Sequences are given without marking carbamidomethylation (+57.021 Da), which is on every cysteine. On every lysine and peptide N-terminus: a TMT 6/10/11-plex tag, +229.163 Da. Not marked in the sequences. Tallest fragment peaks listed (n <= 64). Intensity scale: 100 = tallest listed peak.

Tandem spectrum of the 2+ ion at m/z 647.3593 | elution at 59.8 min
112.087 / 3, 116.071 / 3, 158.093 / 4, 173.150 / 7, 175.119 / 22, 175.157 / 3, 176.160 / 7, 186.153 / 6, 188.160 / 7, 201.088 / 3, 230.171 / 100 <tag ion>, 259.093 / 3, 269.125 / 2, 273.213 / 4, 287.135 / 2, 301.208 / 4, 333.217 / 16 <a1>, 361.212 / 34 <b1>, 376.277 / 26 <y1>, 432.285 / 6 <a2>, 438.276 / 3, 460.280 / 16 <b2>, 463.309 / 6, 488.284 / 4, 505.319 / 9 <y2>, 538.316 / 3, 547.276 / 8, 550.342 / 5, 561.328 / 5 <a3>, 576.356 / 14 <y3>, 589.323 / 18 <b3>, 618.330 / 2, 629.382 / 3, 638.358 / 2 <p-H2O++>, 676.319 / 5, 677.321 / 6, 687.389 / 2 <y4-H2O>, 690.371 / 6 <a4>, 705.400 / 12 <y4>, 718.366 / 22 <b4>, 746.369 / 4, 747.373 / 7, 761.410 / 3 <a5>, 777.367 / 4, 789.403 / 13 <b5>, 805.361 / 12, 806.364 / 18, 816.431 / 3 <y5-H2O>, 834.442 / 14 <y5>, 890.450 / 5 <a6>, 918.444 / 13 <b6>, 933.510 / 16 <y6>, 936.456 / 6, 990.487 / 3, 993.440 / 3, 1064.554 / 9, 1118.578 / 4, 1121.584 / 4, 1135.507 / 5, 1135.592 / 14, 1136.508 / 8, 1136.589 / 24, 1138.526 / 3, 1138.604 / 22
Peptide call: MVEEAEK
Confidence: confident, 99%
Error: -0.9 ppm | Matched intensity: 57% | From protein: Endoplasmic reticulum chaperone BiP (KAR2, P16474) | Location: 561-567 | Species: Saccharomyces cerevisiae | Observed mass: 1292.704 Da | Stretches of unproven order: none

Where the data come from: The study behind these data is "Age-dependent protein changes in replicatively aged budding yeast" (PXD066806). The sample originates from Saccharomyces cerevisiae. Experimental condition: strain: BY4743 (diploid); material: isolated nuclei. Cleaved with trypsin. Instrument of acquisition: Q Exactive.